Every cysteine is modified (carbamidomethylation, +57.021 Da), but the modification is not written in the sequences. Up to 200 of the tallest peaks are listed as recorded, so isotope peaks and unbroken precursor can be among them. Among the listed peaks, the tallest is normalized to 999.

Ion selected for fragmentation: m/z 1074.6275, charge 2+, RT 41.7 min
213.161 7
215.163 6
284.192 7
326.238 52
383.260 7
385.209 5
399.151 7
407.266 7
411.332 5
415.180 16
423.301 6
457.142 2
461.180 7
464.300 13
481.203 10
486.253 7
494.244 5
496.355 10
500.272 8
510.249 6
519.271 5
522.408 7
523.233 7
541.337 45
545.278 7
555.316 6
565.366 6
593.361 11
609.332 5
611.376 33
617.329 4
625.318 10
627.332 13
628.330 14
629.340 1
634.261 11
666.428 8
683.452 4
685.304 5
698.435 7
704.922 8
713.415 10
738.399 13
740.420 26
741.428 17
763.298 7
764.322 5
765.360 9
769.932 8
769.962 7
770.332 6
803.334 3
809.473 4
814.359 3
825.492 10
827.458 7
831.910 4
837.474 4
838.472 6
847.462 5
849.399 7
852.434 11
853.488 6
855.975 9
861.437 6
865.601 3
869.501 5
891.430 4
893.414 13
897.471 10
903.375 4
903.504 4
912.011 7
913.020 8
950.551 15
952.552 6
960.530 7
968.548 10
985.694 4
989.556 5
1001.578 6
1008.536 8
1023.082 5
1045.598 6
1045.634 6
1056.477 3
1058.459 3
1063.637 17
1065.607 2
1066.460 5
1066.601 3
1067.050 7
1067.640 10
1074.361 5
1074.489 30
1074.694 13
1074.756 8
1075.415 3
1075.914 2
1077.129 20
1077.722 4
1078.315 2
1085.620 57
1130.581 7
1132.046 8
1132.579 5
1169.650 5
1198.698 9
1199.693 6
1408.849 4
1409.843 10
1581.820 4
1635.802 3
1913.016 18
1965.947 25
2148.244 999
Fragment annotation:
b(2) 213.161
b(3) 326.238
b(5) 496.355
y(5) 541.337
b(6)-H2O 593.361
b(6) 611.376
y(12)(2+) 704.922
b(7) 740.420
b(7) M+1 741.428
a(8) 809.473
y(7) 825.492
b(8) 837.474
y(16)-NH3(2+) 903.504
y(16)(2+) 912.011
b(9) 950.551
y(17)(2+) 968.548
b(18)(2+) 1001.578
b(10)-H2O 1045.634
b(10) 1063.637
p-H2O(2+) 1065.607
y(9) 1085.620
y(10) 1198.698
y(10) M+1 1199.693
y(12) 1408.849
p 2148.244
Top hit: IVLIGDEPLLPYQRPPLSK, probability 0.90
PTMs: none; Chemical formula: C101H166N24O27; Mass error: +2.3 ppm; Matched intensity: 67%; Bond coverage: 11 of 18; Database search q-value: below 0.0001; Protein: Phenylpropionate dioxygenase ferredoxin reductase subunit (CCNA_03640, A0A0H3CFH7); Protein positions: 36-54; Taxon: Caulobacter vibrioides; Order not shown by the fragments: I1-V2, I4-G5, P11-Y12, Q13-R14, P15-S18

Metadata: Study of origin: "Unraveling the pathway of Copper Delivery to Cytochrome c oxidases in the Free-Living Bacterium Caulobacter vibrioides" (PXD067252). The sample is from Caulobacter vibrioides NA1000. The sample: strain: NA1000; material: whole cells. The sample was digested using trypsin. Instrument: timsTOF Pro.